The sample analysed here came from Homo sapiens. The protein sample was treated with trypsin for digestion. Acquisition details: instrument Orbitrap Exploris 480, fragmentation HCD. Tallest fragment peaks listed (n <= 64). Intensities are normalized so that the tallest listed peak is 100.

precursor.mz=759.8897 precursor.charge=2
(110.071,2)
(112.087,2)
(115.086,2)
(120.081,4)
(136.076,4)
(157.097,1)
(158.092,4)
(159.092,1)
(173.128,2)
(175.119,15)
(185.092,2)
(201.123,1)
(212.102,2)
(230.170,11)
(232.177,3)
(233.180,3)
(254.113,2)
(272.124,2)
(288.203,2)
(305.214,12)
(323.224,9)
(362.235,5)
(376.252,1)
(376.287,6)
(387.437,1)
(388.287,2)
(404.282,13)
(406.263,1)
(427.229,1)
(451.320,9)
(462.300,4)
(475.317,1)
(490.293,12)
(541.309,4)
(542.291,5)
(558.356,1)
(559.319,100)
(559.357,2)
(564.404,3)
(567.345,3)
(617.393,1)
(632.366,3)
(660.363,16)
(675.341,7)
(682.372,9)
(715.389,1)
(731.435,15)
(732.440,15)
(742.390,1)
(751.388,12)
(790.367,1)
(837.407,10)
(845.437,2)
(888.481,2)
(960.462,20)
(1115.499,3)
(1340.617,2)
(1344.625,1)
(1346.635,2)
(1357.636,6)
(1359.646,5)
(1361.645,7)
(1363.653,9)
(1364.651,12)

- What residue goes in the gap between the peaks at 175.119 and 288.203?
  Difference 113.084, in line with leucine or isoleucine (L/I) (residue mass 113.084).

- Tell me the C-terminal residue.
  R (arginine).

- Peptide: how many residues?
  Peptide length = 10 residues.

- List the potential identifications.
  {"(tmtpro)-VYDYDPSSLR": 0.99}

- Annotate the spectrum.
  immonium R-NH3 at 112.087, immonium Y at 136.076, PS-CO internal at 157.097, y1-NH3 at 158.092, SL-CO internal at 173.128, y1 at 175.119, PS internal at 185.092, SL internal at 201.123, PSS-H2O internal at 254.113, PSS internal at 272.124, y2 at 288.203, cleaved tag at 305.214, a1 at 376.287, b1 at 404.282, y5-H2O at 541.309, y5-NH3 at 542.291, y5 at 559.319, b2 at 567.345, b3 at 682.372, y7 at 837.407, b4 at 845.437, b5 at 960.462, y9 at 1115.499